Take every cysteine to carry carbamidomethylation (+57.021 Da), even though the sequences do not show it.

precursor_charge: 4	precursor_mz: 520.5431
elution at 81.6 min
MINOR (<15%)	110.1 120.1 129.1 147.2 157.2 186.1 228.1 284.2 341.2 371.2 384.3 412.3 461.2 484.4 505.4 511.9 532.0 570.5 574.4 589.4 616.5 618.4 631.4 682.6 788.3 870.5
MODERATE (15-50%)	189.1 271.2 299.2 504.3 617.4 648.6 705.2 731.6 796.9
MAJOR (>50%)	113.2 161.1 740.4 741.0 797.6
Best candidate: GMAGGLIAIRPPVGSAFLSHK
P(correct): 99%
Calculated monoisotopic mass: 2078.1459 Da
Cleavages seen: 12 of 20
Precursor neutral mass: 2078.143 Da
Stretches of unproven order: G1-M2, A3-L6, P11-V13, G14-A16
Matched peaks:
110.1 → immonium H
120.1 → immonium F
129.1 → y1-H2O
147.2 → y1
161.1 → a2
186.1 → y3++
189.1 → b2
284.2 → y2
299.2 → b4-H2O
371.2 → y3
484.4 → y4
532.0 → y15+++
570.5 → y11++
617.4 → b13++
631.4 → y5
648.6 → y12++
705.2 → y13++
731.6 → y14-H2O++
740.4 → y14++
796.9 → y15++

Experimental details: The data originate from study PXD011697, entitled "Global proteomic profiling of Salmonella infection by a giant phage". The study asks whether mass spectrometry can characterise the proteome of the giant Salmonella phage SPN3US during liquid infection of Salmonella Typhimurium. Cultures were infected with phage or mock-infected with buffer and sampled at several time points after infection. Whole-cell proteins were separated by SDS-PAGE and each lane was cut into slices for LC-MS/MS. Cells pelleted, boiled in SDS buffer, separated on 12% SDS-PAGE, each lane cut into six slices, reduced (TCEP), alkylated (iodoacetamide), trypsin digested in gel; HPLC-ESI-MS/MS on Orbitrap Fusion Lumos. The sample: organism: Salmonella enterica serovar Typhimurium; material: cells; medium: M9CA medium with glucose. The proteins were cleaved with trypsin. Instrument | Orbitrap Fusion Lumos. MS2 resolution: low (0.5 m/z tolerance).